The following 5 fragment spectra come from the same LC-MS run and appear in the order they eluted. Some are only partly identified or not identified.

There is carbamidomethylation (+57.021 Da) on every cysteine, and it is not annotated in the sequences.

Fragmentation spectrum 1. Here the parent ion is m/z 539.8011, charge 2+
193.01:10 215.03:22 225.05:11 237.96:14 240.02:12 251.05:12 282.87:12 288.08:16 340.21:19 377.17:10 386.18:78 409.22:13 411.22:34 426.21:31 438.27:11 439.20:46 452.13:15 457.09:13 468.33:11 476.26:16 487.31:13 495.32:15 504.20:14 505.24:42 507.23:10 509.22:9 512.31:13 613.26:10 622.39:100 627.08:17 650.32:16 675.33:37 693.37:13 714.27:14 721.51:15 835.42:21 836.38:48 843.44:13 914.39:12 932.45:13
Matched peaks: 386.18 (y4) | 622.39 (y6 +VH) | 721.51 (y7 +V) | 836.38 (y8 +D) | 457.09 (b4) | 693.37 (b6 +VH) | 932.45 (b9 +PAA) | 225.05 (b2-18) | 340.21 (b3-18) | 439.20 (b4-18) | 675.33 (b6-18) | 843.44 (b8-18) | 914.39 (b9-18) | 215.03 (a2)
Proposed peptides:
* EIDVVHPAAK (prob. 90%)

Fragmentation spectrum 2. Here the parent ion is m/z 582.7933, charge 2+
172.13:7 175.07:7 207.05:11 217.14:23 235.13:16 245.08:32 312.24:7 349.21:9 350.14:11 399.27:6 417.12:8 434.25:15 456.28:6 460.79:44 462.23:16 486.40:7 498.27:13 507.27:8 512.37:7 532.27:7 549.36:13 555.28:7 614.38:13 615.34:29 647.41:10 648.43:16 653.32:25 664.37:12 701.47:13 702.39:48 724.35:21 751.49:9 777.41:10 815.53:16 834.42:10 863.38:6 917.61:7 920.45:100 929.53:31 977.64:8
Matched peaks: 175.07 (y1 +R) | 653.32 (y5) | 724.35 (y6 +A) | 920.45 (y8 +PV) | 460.79 (y8^2) | 245.08 (b2 +MI) | 512.37 (b5 +PVA) | 217.14 (a2) | 555.28 (a6)
Proposed peptides:
* MIPVAAEYDR (prob. 75%)

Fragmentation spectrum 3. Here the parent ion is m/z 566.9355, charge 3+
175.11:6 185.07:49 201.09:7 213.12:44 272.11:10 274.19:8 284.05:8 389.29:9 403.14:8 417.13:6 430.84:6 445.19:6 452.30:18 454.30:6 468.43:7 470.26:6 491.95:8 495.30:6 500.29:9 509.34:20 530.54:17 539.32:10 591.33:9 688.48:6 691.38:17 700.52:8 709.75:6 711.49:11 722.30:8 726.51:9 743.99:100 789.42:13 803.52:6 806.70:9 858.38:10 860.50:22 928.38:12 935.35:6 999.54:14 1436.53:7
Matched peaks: 284.05 (y2 +HK) | 591.33 (y5 +GYS) | 935.35 (y8 +NET) | 700.52 (y11^2 +WYD) | 743.99 (y12^2 +S) | 213.12 (b2 +LV) | 691.38 (y11-18^2) | 860.50 (b7-18) | 430.84 (b7-18^2) | 495.30 (b8-18^2) | 185.07 (a2) | 272.11 (a3)
Proposed peptides:
* LVSWYDNETGYSHK (prob. 90%)

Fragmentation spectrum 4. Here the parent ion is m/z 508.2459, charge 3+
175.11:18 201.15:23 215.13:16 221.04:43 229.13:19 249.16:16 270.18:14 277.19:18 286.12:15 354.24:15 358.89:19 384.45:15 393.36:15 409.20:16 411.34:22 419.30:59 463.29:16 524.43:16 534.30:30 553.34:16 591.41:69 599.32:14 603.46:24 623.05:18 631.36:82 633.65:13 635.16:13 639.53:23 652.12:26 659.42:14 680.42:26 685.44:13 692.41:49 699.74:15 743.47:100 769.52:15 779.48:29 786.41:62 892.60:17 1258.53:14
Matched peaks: 175.11 (y1 +R) | 419.30 (y3 +ML) | 534.30 (y4 +D) | 591.41 (y5 +G) | 692.41 (y6 +T) | 779.48 (y7 +S) | 892.60 (y8 +L) | 652.12 (y11^2 +LCH) | 680.42 (y12^2 +G) | 221.04 (b2 +YG) | 631.36 (b5 +LCH) | 270.18 (y2-18)
Proposed peptides:
* YGLCHLSTGDMLR (prob. 99%)

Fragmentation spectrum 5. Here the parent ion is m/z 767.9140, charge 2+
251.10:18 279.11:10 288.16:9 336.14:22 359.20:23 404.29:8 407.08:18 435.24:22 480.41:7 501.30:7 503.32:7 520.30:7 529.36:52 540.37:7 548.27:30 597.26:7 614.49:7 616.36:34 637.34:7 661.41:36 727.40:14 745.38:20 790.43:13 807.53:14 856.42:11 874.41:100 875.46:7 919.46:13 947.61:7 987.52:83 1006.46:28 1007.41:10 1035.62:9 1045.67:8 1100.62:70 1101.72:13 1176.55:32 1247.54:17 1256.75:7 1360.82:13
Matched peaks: 288.16 (y2 +LR) | 359.20 (y3 +A) | 529.36 (y5 +GI) | 616.36 (y6 +S) | 745.38 (y7 +E) | 874.41 (y8 +E) | 987.52 (y9 +I) | 1100.62 (y10 +L) | 1256.75 (y12 +GV) | 279.11 (b2 +DY) | 336.14 (b3 +G) | 435.24 (b4 +V) | 548.27 (b5 +L) | 661.41 (b6 +I) | 790.43 (b7 +E) | 919.46 (b8 +E) | 1006.46 (b9 +S) | 1176.55 (b11 +GI) | 1247.54 (b12 +A) | 1360.82 (b13 +L) | 727.40 (y7-18) | 856.42 (y8-18) | 251.10 (a2) | 407.08 (a4) | 520.30 (a5) | 875.46 (y8 13C) | 1007.41 (b9 13C) | 1101.72 (y10 13C)
Proposed peptides:
* DYGVLIEESGIALR (prob. 99%)

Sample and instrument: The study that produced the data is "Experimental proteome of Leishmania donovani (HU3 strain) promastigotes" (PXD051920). The sample originates from Leishmania donovani. Deep proteome profiling of Leishmania donovani HU3 promastigotes used for proteogenomic re-annotation of the genome, including new protein-coding genes, N-terminal extensions and post-translational modifications. A single cultured sample was digested by different procedures (S-Trap or in-gel, trypsin or chymotrypsin) and analysed by LC-MS/MS; there are no experimental groups. Mid-log promastigotes lysed in SDS/urea buffer; S-Trap trypsin digestion or short-run SDS-PAGE in-gel digestion with trypsin or chymotrypsin; C18 desalting; nanoLC (180 min gradient, C18) on LTQ-Orbitrap Velos Pro, top-20 DDA with dynamic exclusion. Experimental condition: strain: HU3; material: promastigote cells; time: mid-logarithmic growth phase; medium: RPMI with 10% fetal bovine serum and hemin. Protein cleavage by trypsin. The instrument was LTQ Orbitrap Velos. Fragment m/z values are accurate only to about 0.5.